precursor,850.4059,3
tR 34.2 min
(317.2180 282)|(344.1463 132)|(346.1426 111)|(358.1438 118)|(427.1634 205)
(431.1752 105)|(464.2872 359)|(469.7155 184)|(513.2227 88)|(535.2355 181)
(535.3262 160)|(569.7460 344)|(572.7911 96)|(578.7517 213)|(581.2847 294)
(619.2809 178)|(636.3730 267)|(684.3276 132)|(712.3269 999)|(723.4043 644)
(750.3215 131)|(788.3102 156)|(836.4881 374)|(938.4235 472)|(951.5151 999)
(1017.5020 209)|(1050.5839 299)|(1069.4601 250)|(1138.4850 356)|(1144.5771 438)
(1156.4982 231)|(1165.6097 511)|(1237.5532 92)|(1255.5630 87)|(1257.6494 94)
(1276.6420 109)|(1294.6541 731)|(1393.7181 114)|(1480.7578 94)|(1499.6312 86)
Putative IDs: {"LVHC[Carbamidomethyl]AMPEMSVEDVDLSTAFLGK": "99%"}
PTMs: carbamidomethylation on C4
Calculated mass: 2548.2012 Da
Matched intensity: 87%
Backbone bonds with an ion: 15 of 22
Protein: Isopentenyl-diphosphate delta-isomerase (fni, Q1D2E7)
Taxon: Myxococcus xanthus
Neutral mass: 2548.196 Da
Stretches of unproven order: L1-A5, P7-E8, L21-K23
Peak labels:
  317.2180 y3
  344.1463 int. VED
  358.1438 int. MPE
  431.1752 int. SVED
  464.2872 y4
  469.7155 b8++
  535.2355 b9++
  535.3262 y5
  569.7460 b10-H2O++
  578.7517 b10++
  581.2847 b5
  619.2809 b11-H2O++
  636.3730 y6
  684.3276 a6
  712.3269 b6
  723.4043 y7
  750.3215 b13++
  836.4881 y8
  938.4235 b8
  951.5151 y9
  1050.5839 y10
  1069.4601 b9
  1138.4850 b10-H2O
  1156.4982 b10
  1165.6097 y11
  1237.5532 b11-H2O
  1255.5630 b11
  1276.6420 y12-H2O
  1294.6541 y12
  1393.7181 y13
  1480.7578 y14
  1499.6312 b13

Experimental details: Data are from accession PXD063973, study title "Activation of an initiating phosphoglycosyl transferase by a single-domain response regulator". The sample was sourced from Myxococcus xanthus DK 1622. Conditions of this sample: strain: DK1622 background; material: cells. The digestion used trypsin. Fragmentation by HCD; spectra measured on Orbitrap Exploris 480.